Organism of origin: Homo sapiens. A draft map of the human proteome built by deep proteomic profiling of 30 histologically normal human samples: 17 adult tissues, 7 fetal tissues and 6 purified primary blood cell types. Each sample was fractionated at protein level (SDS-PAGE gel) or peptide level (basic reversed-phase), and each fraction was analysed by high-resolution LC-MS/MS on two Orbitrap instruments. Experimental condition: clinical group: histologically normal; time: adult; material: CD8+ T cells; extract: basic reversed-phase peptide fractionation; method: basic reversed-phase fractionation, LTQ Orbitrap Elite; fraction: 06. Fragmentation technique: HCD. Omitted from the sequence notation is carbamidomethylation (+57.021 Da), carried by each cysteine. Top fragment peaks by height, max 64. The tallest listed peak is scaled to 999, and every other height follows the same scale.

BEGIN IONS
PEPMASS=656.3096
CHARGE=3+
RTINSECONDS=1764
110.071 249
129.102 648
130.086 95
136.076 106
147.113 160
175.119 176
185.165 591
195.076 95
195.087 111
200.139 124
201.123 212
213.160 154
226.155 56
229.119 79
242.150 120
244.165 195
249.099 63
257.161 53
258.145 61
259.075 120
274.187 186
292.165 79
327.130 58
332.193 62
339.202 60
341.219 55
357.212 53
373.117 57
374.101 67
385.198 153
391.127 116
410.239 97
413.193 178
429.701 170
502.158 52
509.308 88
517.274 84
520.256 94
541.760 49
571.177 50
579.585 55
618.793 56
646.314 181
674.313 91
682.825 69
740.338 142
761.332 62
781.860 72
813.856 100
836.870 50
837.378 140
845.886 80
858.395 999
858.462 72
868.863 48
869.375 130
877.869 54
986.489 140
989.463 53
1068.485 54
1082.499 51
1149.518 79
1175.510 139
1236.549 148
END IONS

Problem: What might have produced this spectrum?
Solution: {"VLQM[Oxidation]DQSYKPDENEVR": "99%"}

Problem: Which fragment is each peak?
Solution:
  858.40 y7
  185.17 a2
  201.12 int. EV-CO
  274.19 y2
  646.31 y5
  175.12 y1
  429.70 y7 2+
  213.16 b2
  740.34 y12 2+
  986.49 y8
  869.38 y14-NH3 2+
  242.15 int. LQ
  391.13 int. QM[Oxidation]D
  136.08 Y immonium
  813.86 y13 2+
  674.31 y11-NH3 2+
  517.27 y4
  229.12 int. EV
  292.17 int. YK
  781.86 y13-CH4SO 2+
  682.83 y11 2+
  226.16 int. KP
  618.79 y10 2+
  341.22 b3
  257.16 y2-NH3